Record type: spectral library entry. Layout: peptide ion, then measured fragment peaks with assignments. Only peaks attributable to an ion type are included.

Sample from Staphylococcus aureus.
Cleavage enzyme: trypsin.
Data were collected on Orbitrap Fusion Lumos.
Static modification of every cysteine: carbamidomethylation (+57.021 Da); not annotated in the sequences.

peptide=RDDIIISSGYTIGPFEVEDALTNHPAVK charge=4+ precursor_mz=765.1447
127.086; 38 (int GP-CO)
136.075; 408 (immonium Y)
147.113; 49 (y1+)
155.082; 68 (int GP)
268.164; 50 (int IGP)
302.150; 86 (int GPF)
322.142; 56 (int GYT)
363.713; 57 (b6++)
374.170; 142 (int PFE)
387.162; 154 (b3+)
407.226; 57 (b7++)
414.271; 421 (y4+)
431.192; 112 (int GPFE)
470.245; 108 (b9-H2O++)
500.249; 363 (b4+)
585.337; 66 (a5+)
611.308; 95 (b11++)
613.330; 1000 (b5+)
698.417; 104 (a6+)
726.414; 617 (b6+)
795.437; 103 (b7-H2O+)
813.448; 126 (b7+)
862.439; 566 (y16++)
879.500; 160 (y8+)
950.539; 296 (y9+)
957.499; 994 (b9+)
1065.572; 460 (y10+)
1120.561; 200 (b10+)
1194.613; 819 (y11+)
1203.602; 385 (b11-H2O+)
1221.617; 246 (b11+)
1293.680; 304 (y12+)
1422.710; 274 (y13+)
1666.835; 575 (y15+)
1723.873; 170 (y16+)
1836.934; 449 (y17+)
Probability correct: 99%

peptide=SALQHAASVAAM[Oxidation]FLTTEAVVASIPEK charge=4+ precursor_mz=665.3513
120.080; 185 (immonium F)
129.102; 74 (y1-H2O+)
147.113; 82 (y1+)
159.076; 87 (b2+)
171.113; 83 (int VA)
185.127; 85 (int AL)
201.123; 100 (int SI)
373.208; 1000 (y3+)
504.268; 133 (b11++)
537.275; 95 (b5+)
573.325; 282 (y5+)
577.789; 141 (b12++)
644.361; 713 (y6+)
679.346; 179 (b7+)
743.428; 521 (y7+)
847.429; 132 (b9-H2O+)
865.439; 161 (b9+)
936.486; 195 (b10+)
1007.517; 160 (b11+)
1154.557; 185 (b12+)
1301.622; 154 (b13+)
Probability correct: 99%